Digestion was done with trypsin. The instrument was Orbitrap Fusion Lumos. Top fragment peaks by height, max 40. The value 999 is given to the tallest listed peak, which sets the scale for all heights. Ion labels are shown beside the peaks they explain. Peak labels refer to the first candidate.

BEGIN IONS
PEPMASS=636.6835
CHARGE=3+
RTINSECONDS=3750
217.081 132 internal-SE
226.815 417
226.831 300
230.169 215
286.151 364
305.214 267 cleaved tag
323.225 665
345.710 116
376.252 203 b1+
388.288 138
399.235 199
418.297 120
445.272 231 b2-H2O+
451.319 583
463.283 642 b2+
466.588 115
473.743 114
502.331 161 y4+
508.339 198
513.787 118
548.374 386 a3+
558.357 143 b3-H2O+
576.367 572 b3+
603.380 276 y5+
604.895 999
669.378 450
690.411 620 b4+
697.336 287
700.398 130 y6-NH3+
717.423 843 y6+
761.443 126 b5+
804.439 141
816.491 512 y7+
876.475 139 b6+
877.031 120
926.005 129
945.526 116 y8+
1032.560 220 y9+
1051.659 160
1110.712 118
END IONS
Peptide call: (tmtpro)-ASLNADSEVNTTLIR
Confidence: near certain, 99%
PTMs: a TMTpro tag on the N-terminus
Molecular formula: C74[13C]7H139N21[15N]2O29
Calculated monoisotopic mass: 1907.0285 Da
Intensity explained: 49%
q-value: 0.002
Source protein: Uncharacterized protein (Bd2072, Q6MLE0)
Organism: Bdellovibrio bacteriovorus
Neutral mass: 1907.029 Da
Termini: one end was not made by the enzyme